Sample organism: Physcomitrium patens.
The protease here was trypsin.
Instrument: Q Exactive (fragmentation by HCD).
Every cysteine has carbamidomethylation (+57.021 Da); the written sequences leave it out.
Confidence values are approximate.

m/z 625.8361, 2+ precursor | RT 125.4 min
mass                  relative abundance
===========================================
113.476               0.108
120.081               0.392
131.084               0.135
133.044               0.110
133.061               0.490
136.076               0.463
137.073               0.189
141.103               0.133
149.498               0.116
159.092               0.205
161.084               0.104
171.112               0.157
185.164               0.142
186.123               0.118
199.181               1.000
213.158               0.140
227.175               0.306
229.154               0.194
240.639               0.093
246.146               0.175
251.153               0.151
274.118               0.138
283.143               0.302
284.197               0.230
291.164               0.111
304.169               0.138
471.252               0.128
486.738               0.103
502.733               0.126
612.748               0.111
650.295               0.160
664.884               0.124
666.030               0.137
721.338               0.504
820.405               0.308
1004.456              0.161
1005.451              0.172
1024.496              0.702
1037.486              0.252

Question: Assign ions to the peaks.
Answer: y(3) (291.16), y(6) (650.30), y(7) (721.34), y(8) (820.41), y(10) (1024.50), b(2) (227.18), b(3) (284.20), y(2)-18 (186.12), a(2) (199.18), internal LG (171.11), immonium F (120.08)

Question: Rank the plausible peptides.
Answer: LLGFVAEETSGK
Certainty: 0.99

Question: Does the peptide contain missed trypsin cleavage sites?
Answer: None.

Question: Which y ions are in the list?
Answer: y3, y6, y7, y8 and y10.

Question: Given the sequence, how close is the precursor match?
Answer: The mass error is +1.8 ppm, as the calculated m/z is 625.8350.

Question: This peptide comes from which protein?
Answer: Protein disulfide-isomerase (LOC112275022, A0A2K1IN50), residues 353 to 364.